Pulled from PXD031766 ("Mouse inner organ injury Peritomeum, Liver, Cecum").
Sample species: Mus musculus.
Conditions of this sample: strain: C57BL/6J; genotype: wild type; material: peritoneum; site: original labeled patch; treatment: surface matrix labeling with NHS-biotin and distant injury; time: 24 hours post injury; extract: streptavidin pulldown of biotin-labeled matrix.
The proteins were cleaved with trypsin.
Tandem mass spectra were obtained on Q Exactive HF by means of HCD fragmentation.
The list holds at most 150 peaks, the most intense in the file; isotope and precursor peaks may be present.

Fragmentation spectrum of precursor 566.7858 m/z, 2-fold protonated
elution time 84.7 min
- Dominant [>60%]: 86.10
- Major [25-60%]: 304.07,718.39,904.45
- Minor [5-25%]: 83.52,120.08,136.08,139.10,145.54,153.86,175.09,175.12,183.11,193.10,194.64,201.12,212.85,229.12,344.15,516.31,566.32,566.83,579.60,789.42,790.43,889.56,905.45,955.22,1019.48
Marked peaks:
  86.10 immonium L/I
  175.12 y1
  201.12 a2
  229.12 b2
  344.15 b3
  516.31 y4
  718.39 y5
  789.42 y6
  790.43 y6 iso1
  904.45 y7
  905.45 y7 iso1
  1019.48 y8
Proposed peptide: LDDAW(ox)DLLR, fairly high, 90%
PTMs: oxidation on W5 | Mass error: +0.9 ppm | Backbone bonds with an ion: 6 of 8 | Measured neutral mass: 1131.557 Da | Order not fixed by the main ion series: D6-L8